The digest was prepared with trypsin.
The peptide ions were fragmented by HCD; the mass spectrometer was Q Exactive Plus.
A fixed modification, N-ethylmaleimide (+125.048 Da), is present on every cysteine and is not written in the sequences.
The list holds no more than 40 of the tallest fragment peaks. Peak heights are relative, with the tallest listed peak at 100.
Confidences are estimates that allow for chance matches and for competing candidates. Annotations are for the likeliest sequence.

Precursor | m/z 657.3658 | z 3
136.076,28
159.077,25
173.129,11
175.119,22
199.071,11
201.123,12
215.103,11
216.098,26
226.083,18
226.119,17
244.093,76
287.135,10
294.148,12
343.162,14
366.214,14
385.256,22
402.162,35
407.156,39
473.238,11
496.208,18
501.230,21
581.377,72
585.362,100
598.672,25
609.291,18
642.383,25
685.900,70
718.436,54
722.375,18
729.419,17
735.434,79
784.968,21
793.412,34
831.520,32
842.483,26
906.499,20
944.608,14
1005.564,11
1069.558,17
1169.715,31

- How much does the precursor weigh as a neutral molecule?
  A neutral mass of 1969.076 Da follows from (m/z − 1.00728) × 3.

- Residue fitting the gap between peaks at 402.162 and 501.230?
  Gap: 99.068 | Match: valine (V) | Residue mass: 99.068

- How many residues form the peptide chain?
  18 residues in total.

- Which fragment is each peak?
  585.362 → y10^2+
735.434 → y13^2+
581.377 → y5
685.900 → y12^2+
718.436 → y6
402.162 → b4
831.520 → y7
1169.715 → y10
842.483 → y15^2+
642.383 → y11^2+
159.077 → b2
385.256 → y3
175.119 → y1
784.968 → y14^2+
501.230 → b5
226.119 → int. PQ
343.162 → int. QDV
944.608 → y8
473.238 → a5
215.103 → int. DV
287.135 → b3

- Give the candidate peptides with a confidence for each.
  * SAQDVVSNPQILHPVPLR (0.99)
Likely co-fragmented peptide: NEYLALISDM[+15.9949]K (2+, m/z 656.82): b2 244.093, y2 294.148, b3 407.156, y4 496.208, y5 609.291, y6 722.375, y7 793.412, y8 906.499, y9 1069.558